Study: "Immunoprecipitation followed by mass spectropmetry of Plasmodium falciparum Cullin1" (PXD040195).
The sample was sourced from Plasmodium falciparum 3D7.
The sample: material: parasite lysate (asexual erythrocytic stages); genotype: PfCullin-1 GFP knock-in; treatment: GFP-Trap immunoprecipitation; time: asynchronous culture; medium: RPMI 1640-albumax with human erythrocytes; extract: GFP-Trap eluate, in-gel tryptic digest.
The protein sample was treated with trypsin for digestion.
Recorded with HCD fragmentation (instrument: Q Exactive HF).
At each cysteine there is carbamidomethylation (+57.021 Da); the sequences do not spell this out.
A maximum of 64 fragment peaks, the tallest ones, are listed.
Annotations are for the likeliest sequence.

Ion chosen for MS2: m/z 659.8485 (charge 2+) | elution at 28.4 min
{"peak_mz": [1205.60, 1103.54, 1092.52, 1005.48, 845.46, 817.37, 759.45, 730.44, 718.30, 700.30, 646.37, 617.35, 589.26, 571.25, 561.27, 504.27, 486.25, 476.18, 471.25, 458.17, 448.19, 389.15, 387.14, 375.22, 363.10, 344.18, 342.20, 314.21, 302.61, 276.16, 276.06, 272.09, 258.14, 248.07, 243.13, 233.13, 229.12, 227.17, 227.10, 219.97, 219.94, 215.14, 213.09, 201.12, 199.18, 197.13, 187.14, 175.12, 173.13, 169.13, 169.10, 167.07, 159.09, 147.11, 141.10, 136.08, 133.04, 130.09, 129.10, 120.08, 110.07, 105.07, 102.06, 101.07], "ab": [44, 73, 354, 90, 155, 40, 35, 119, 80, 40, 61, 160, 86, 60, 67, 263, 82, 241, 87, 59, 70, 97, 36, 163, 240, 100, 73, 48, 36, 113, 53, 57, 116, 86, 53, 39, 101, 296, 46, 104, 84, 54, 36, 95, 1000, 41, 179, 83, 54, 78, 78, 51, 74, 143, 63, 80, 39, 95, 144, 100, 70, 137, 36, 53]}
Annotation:
| m/z | ion |
|---|---|
| 147.11 | y1 |
| 276.16 | y2 |
| 375.22 | y3 |
| 504.27 | y4 |
| 617.35 | y5 |
| 730.44 | y6 |
| 845.46 | y7 |
| 1005.48 | y8 |
| 1092.52 | y9 |
| 1205.60 | y10 |
| 227.17 | b2 |
| 314.21 | b3 |
| 589.26 | b5 |
| 129.10 | y1-H2O |
| 130.09 | y1-NH3 |
| 258.14 | y2-H2O |
| 486.25 | y4-H2O |
| 571.25 | b5-H2O |
| 199.18 | a2 |
| 561.27 | a5 |
| 173.13 | int(LS-CO) |
| 201.12 | int(LS) |
| 215.14 | int(IE-CO) |
| 229.12 | int(DL) |
| 243.13 | int(IE) |
| 248.07 | int(SC) |
| 276.06 | int(CD) |
| 342.20 | int(DLI) |
| 363.10 | int(SCD) |
| 389.15 | int(CDL) |
| 471.25 | int(DLIE) |
| 476.18 | int(LSCD) |
| 102.06 | imm(E) |
| 133.04 | imm(C(cam)) |
Candidate: LLSCDLIEVEK (0.99)
Molecular formula: C57H99N13O20S
Calculated monoisotopic mass: 1317.6850 Da
Matched intensity: 70%
Backbone bonds with an ion: 10 of 10
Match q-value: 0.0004
Protein: 40S ribosomal protein S7 (PF3D7_1302800, Q8IET7)
Location: 44-54
Species: Plasmodium falciparum
Order taken from the database: none